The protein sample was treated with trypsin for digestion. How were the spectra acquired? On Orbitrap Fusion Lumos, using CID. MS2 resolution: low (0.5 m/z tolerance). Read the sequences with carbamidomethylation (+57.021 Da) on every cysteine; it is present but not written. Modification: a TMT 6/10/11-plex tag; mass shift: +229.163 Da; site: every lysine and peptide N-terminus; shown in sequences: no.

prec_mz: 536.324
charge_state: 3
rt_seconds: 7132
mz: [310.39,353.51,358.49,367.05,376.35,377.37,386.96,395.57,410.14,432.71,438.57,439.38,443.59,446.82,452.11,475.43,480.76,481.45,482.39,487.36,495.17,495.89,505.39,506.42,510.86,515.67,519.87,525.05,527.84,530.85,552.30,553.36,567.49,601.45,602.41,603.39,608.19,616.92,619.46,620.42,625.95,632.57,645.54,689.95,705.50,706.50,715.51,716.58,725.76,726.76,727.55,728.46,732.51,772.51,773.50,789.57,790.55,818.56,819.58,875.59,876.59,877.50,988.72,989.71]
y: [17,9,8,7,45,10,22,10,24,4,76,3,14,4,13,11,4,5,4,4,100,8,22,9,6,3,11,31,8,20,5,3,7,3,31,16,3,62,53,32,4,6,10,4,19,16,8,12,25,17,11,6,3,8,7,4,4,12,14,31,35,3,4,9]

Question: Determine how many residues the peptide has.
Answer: Length: 10 residues.

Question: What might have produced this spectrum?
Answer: AYLQLGINEK [confident]

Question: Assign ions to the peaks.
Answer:
| m/z | ion |
|---|---|
| 376.35 | y1 |
| 505.39 | y2 |
| 619.46 | y3 |
| 310.39 | y3++ |
| 732.51 | y4 |
| 789.57 | y5 |
| 395.57 | y5++ |
| 452.11 | y6++ |
| 705.50 | b4 |
| 818.56 | b5 |
| 410.14 | b5++ |
| 875.59 | b6 |
| 438.57 | b6++ |
| 988.72 | b7 |
| 495.17 | b7++ |
| 487.36 | y2-H2O |
| 601.45 | y3-H2O |
| 602.41 | y3-NH3 |
| 715.51 | y4-NH3 |
| 772.51 | y5-NH3 |
| 377.37 | y1 isotope |
| 506.42 | y2 isotope |
| 603.39 | y3-NH3 isotope |

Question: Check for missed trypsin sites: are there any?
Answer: The peptide contains none.